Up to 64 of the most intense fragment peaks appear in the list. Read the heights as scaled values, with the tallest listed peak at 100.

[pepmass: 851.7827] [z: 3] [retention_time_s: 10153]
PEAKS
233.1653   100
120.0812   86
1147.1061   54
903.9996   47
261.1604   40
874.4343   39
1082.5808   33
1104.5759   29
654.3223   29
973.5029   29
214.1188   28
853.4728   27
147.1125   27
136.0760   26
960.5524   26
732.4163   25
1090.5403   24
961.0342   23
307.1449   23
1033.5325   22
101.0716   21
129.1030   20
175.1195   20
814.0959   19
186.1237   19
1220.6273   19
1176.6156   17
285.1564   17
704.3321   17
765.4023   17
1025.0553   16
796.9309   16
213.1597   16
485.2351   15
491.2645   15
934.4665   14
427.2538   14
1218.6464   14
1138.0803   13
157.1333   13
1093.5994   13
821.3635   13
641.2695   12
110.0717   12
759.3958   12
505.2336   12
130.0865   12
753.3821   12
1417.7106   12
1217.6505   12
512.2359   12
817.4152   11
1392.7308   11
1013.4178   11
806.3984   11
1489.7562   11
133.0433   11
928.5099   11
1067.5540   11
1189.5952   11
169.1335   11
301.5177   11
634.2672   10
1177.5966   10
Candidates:
  LFEDELTLEHLERPQLVALC[Carbamidomethyl]K (secure, 99%)
Share of listed intensity explained: 56%; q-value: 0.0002; Precursor neutral mass: 2552.326 Da; Residues whose order the peaks leave open: H10-R13, P14-V17
Peaks accounted for:
ion	m/z
imm Q	101.0716
imm H	110.0717
imm F	120.0812
y1-H2O	129.1030
y1-NH3	130.0865
imm C(cam)	133.0433
y1	147.1125
internal LV	213.1597
a2	233.1653
b2	261.1604
y2	307.1449
y4	491.2645
b4	505.2336
b5	634.2672
y12++	732.4163
y13++	796.9309
y14++	853.4728
y15++	903.9996
y8	928.5099
y16++	960.5524
b16-H2O++	973.5029
y17++	1025.0553
b18++	1067.5540
y18++	1082.5808
b9	1090.5403
y19-H2O++	1138.0803
y19++	1147.1061
y20++	1220.6273

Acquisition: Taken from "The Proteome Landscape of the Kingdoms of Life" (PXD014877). Recorded for this sample: organism: Gallus gallus; fraction: high-pH fraction 7. Enzymatic digestion was performed using trypsin. How were the spectra acquired? On Q Exactive, using HCD.